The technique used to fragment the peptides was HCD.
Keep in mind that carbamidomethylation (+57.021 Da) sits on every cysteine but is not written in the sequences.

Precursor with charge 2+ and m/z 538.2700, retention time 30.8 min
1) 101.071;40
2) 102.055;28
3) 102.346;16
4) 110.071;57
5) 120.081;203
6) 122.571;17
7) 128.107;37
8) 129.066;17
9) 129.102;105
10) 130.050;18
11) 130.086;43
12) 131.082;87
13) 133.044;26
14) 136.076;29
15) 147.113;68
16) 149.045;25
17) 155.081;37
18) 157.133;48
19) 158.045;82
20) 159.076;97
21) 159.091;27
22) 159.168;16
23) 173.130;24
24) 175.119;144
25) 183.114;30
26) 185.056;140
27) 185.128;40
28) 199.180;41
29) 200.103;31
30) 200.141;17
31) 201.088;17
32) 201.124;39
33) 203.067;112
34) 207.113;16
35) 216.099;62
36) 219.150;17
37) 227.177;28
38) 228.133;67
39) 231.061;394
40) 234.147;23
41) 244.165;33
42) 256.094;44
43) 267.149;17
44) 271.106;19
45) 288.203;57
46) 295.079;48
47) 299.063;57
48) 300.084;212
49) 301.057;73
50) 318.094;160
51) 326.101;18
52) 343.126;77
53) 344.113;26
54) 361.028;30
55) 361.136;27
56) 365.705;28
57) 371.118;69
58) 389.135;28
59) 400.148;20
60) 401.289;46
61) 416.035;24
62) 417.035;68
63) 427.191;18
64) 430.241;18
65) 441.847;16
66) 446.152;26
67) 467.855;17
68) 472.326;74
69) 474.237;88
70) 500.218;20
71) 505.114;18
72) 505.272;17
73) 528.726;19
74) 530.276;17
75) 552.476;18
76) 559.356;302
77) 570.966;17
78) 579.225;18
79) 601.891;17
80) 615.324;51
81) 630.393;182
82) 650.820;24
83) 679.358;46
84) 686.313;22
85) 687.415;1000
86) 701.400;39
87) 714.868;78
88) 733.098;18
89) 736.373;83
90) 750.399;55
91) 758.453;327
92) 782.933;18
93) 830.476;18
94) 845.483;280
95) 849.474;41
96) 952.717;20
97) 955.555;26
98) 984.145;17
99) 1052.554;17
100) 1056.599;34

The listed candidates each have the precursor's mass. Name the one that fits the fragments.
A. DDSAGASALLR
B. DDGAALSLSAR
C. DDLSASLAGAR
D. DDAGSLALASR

Choice A (DDSAGASALLR). How many b and y ions does each candidate match? 13 for A, 3 for B, 3 for C and 5 for D.

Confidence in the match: secure, 99%
Ion assignments:
101.071  int. AG-CO
129.066  int. AG
131.082  int. SA-CO
157.133  int. AL-CO
159.076  int. SA
175.119  y1
185.128  int. AL
199.180  int. LL-CO
200.103  int. AGA
203.067  a2
216.099  int. SAG
227.177  int. LL
231.061  b2
288.203  y2
300.084  b3-H2O
318.094  b3
361.136  a4
371.118  b4-H2O
389.135  b4
401.289  y3
446.152  b5
472.326  y4
559.356  y5
630.393  y6
687.415  y7
758.453  y8
845.483  y9